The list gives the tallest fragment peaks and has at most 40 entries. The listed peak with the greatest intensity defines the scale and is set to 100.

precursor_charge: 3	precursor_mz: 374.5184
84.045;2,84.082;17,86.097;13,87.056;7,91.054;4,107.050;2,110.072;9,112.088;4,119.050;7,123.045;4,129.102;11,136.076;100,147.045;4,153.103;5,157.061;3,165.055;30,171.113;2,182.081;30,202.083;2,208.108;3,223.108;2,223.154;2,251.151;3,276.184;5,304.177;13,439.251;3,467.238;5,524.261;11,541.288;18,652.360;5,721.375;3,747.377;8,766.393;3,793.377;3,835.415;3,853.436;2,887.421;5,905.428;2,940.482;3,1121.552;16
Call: RFYGKNSSY (confidence 99%)
Mods: none | Elemental formula: C51H72N14O15 | Theoretical neutral mass: 1120.5302 Da | Matched intensity: 57% | Bonds covered: 7 of 8 | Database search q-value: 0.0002 | Protein: Ras GTPase-activating protein-binding protein 1 (G3BP1, Q13283) | Protein's organism: Homo sapiens | Order not fixed by the main ion series: R1-F2
Ions assigned:
84.08  imm. K-NH3
87.06  imm. N
112.09  imm. R-NH3
136.08  imm. Y
182.08  y1
202.08  internal NS
276.18  a2
304.18  b2
439.25  a3
467.24  b3
524.26  b4
652.36  b5
766.39  b6
835.42  b7-H2O
853.44  b7
940.48  b8

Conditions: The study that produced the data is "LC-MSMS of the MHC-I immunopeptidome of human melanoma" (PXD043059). Species: Homo sapiens. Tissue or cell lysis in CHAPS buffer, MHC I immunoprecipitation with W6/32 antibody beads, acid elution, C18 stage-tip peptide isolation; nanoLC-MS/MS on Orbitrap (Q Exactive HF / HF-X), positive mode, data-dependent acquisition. The sample: extract: MHC class I immunoprecipitated peptides. No protease was added before measurement.